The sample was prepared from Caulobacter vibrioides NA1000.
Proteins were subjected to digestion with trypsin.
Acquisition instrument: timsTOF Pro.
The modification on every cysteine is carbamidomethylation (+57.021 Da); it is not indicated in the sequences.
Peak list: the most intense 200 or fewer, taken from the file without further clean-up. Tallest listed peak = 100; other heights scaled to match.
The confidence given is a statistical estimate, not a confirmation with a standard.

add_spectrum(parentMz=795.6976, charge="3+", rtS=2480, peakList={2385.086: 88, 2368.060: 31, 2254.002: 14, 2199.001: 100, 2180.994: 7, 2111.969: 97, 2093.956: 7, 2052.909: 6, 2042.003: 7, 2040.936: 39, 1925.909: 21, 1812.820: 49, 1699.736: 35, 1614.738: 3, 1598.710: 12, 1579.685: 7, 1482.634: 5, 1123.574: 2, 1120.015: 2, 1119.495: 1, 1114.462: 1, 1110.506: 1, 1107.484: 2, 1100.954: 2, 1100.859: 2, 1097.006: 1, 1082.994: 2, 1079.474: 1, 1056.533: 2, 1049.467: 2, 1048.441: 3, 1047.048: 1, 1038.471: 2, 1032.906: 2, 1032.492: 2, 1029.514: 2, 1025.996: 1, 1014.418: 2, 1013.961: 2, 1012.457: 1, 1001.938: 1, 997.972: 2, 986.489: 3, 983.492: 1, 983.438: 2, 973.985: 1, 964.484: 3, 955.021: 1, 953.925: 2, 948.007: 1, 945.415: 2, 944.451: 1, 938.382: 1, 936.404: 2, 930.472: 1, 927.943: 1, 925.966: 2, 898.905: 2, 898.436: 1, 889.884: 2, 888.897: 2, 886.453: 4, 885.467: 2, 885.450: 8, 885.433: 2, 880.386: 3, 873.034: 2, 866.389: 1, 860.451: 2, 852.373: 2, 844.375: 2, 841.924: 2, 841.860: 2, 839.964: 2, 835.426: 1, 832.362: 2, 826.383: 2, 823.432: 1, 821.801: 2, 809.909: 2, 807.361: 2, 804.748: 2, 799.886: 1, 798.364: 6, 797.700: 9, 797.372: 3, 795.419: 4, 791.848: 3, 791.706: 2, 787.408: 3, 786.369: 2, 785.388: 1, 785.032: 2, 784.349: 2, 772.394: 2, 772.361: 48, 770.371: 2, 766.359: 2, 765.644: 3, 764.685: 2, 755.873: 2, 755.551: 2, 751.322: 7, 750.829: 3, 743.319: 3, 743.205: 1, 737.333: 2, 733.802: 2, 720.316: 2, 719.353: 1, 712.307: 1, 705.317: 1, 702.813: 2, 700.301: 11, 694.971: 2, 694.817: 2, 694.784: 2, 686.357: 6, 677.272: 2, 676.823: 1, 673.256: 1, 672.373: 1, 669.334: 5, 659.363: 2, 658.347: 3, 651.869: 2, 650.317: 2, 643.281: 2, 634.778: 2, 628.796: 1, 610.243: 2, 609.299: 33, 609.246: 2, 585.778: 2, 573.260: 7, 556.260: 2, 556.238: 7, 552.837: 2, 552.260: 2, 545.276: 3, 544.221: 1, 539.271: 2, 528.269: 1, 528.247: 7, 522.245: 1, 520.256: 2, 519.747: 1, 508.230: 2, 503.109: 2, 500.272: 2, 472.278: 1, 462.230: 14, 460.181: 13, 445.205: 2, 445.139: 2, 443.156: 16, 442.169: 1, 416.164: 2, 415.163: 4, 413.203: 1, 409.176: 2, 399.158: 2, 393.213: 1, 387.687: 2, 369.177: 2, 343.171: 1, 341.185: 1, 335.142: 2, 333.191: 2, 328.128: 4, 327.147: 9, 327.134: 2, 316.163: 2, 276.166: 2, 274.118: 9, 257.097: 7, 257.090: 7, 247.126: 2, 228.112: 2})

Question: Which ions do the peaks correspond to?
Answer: 276.166 (y2 +TR); 333.191 (y3 +G); 462.230 (y4 +E); 609.299 (y5 +F); 772.361 (y6 +Y); 885.450 (y7 +I); 986.489 (y8 +T); 1598.710 (y13); 1699.736 (y14 +T); 1812.820 (y15 +L); 1925.909 (y16 +L); 2040.936 (y17 +D); 2111.969 (y18 +A); 2199.001 (y19 +S); 274.118 (b2 +WS); 460.181 (b4 +AD); 573.260 (b5 +L); 686.357 (b6 +L); 787.408 (b7 +T); 519.747 (b9(2+) +NH); 700.301 (b12(2+) +MDD); 750.829 (b13(2+) +T); 807.361 (b14(2+) +I); 888.897 (b15(2+) +Y); 2052.909 (b17 +FE); 316.163 (y3-17); 445.205 (y4-17); 841.860 (y14-17(2+)); 1012.457 (y17-17(2+)); 2093.956 (y18-18); 2180.994 (y19-18); 327.147 (b3-18); 442.169 (b4-18); 1482.634 (b13-18); 798.364 (b14-18(2+)); 880.386 (b15-17(2+)); 953.925 (b16-17(2+)); 2385.086 (precursor); 886.453 (y7 M+1)

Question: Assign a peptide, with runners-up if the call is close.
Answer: WSADLLTNHMDDTIYFEGTR
Estimated confidence: 0.99
Also possible: none in contention